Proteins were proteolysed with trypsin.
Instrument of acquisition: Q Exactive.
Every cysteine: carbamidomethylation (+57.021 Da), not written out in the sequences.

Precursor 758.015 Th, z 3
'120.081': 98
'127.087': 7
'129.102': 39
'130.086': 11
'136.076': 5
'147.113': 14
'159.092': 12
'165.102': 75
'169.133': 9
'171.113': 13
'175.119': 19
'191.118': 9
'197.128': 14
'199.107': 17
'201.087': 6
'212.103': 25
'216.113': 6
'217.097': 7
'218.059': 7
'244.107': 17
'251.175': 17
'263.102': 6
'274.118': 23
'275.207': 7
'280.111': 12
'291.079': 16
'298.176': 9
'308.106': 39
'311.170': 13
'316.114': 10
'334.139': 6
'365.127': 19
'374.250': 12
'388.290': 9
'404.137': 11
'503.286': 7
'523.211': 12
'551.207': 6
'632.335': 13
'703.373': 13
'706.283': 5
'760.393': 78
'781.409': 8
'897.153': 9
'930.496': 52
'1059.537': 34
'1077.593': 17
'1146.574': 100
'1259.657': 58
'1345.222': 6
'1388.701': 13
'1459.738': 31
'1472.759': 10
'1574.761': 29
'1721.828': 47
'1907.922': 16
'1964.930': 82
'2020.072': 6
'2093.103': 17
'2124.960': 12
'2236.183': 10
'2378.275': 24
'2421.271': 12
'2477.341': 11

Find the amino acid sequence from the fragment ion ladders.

Precursor m/z 758.015, charge 3+, neutral mass 2271.023 Da.

With water plus a proton (19.018) as the starting point, the y ladder from the C-terminus reads:
y1 175.119: +156.101 = R
y3 374.250: +199.131 = possibly A + K (order not shown)
y5 632.335: +258.085 = maybe E + E
y6 703.373: +71.038 = A
y7 760.393: +57.020 = G
y ion 930.496: +170.103 = possibly A + V, or G + L/I (order not shown)
y ion 1059.537: +129.041 = E
y ion 1146.574: +87.037 = S
y ion 1259.657: +113.083 = L/I
y ion 1388.701: +129.044 = E
y ion 1459.738: +71.037 = A
y ion 1574.761: +115.023 = D
y ion 1721.828: +147.067 = F
y ion 1907.922: +186.094 = W
y ion 1964.930: +57.008 = G
y ion 2124.960: +160.030 = C(+57.02)
Gap between the last y ion and the whole peptide (MH+): 147.07 = F

b fragments, read from the N-terminus, starting with one proton (1.007):
b2 308.106: +307.099 = possibly C(+57.02) + F (order not shown)
b3 365.127: +57.021 = G
b4 551.207: +186.080 = W

Partial sequence: FCGWFDAELSE<170.103>GA<258.085><199.131>R. I and L are not distinguished.

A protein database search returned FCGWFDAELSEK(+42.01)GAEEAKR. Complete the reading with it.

The gap of 170.103 is K(+42.01), calculated 170.106.
The gap of 258.085 is EE, calculated 258.085.
The gap of 199.131 is AK, calculated 199.132.
The peptide's calculated mass is 2271.027 Da.

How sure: 0.99
Identified fragments: Imm-F (120.08); Imm-W (159.09); y1 (175.12); AE internal (201.09); GW-CO internal (216.11); CG internal (218.06); GW internal (244.11); FD internal (263.10); a2 (280.11); b2 (308.11); DAE internal (316.11); FDA internal (334.14); b3 (365.13); y3 (374.25); CGW internal (404.14); a4 (523.21); b4 (551.21); y5 (632.34); y6 (703.37); y7 (760.39); y8 (930.50); y9 (1059.54); y10 (1146.57); y11 (1259.66); y12 (1388.70); y13 (1459.74); y14 (1574.76); y15 (1721.83); y16 (1907.92); y17 (1964.93); y18 (2124.96)